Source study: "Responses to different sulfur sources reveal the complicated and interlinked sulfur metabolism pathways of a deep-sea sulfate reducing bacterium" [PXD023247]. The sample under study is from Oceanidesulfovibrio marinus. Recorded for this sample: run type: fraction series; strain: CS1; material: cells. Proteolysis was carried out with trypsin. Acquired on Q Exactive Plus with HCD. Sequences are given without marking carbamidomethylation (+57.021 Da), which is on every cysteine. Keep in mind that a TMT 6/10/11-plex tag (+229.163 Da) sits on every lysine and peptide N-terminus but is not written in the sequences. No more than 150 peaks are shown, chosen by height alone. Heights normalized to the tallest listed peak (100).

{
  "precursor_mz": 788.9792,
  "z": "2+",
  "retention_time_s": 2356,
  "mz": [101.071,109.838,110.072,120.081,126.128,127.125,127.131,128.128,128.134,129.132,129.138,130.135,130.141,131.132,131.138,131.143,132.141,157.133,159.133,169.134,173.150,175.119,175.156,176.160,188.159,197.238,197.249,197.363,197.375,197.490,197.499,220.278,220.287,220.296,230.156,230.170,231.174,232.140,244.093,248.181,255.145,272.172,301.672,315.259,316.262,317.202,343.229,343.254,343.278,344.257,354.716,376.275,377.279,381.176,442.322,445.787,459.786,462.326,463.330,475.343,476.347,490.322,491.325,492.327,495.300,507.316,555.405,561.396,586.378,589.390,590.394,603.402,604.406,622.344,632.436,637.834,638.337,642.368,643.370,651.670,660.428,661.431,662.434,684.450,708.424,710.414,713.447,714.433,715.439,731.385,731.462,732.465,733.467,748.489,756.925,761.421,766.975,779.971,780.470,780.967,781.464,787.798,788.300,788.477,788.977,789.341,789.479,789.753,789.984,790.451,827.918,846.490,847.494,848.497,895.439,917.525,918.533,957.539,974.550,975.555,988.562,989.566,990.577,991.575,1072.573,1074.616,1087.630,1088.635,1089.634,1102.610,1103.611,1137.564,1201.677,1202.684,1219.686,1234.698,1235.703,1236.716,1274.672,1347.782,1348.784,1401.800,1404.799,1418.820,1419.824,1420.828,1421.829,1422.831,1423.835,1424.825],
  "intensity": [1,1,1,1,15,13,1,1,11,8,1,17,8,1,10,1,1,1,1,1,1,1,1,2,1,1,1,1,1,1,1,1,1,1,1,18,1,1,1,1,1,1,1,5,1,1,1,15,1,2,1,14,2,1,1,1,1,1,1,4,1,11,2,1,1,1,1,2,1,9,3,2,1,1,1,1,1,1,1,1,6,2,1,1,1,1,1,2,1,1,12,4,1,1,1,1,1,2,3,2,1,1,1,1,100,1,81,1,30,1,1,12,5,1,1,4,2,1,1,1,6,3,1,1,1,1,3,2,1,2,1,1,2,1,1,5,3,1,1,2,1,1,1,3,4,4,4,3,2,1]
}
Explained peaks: y1 +K = 376.275, y2 +V = 475.343, y3 +Q = 603.402, y6 +ADQ = 917.525, y7 +A = 988.562, y8 +V = 1087.630, y9 +F = 1234.698, b1 +L = 343.254, b2 +F = 490.322, b3 +V = 589.390, b4 +A = 660.428, b5 +A = 731.462, b6 +D = 846.490, b7 +Q = 974.550, b8 +Q = 1102.610, b9 +V = 1201.677, y3-NH3 = 586.378, y4-H2O = 713.447, y4-NH3 = 714.433, a1 = 315.259, a2 = 462.326, a3 = 561.396, a4 = 632.436, a8 = 1074.616, parent-H2O^2 = 779.971, parent-NH3^2 = 780.470, parent^2 = 788.977, internal DQ = 244.093, Q immonium = 101.071, F immonium = 120.081, tag ion = 230.170, tag reporter = 126.128, tag reporter = 127.125, tag reporter = 127.131, tag reporter = 128.128, tag reporter = 128.134, tag reporter = 129.132, tag reporter = 129.138, tag reporter = 130.135, tag reporter = 130.141, tag reporter = 131.132, tag reporter = 131.138, tag reporter = 131.143, tag reporter M+1 = 132.141, tag ion M+1 = 231.174, a1 M+1 = 316.262, b1 M+1 = 344.257, y1 M+1 = 377.279, a2 M+1 = 463.330, y2 M+1 = 476.347, b2 M+1 = 491.325, b2 M+2 = 492.327, b3 M+1 = 590.394, y3 M+1 = 604.406, b4 M+1 = 661.431, b4 M+2 = 662.434, y4-NH3 M+1 = 715.439, b5 M+1 = 732.465, b5 M+2 = 733.467, parent-NH3^2 M+1 = 780.967, parent-NH3^2 M+2 = 781.464, parent^2 M+1 = 789.479, parent^2 M+2 = 789.984, b6 M+1 = 847.494, b6 M+2 = 848.497, y6 M+1 = 918.533, b7 M+1 = 975.555, y7 M+1 = 989.566, y7 M+2 = 990.577, y7 M+3 = 991.575, y8 M+1 = 1088.635, y8 M+2 = 1089.634, b8 M+1 = 1103.611, b9 M+1 = 1202.684, y9 M+1 = 1235.703, y9 M+2 = 1236.716
Rank 1: LFVAADQQVK
Conf.: 99%
Mods: only the fixed ones; Formula: C67[13C]8H123N15[15N]2O19; Error: +3.1 ppm; Intensity explained: 90%; Backbone bonds with an ion: 9 of 9; Protein: DNA-directed RNA polymerase subunit beta' (rpoC, A0A6P1ZI03); Observed mass: 1575.944 Da; Order not shown by the fragments: none
Likely co-fragmented peptide: LVLETGDDMK (2+, m/z 789.94): b2 = 442.322, y2 = 507.316, b3 = 555.405, y3 = 622.344, b4 = 684.450, y6 = 895.439, b7 = 957.539, b8 = 1072.573, y8 = 1137.564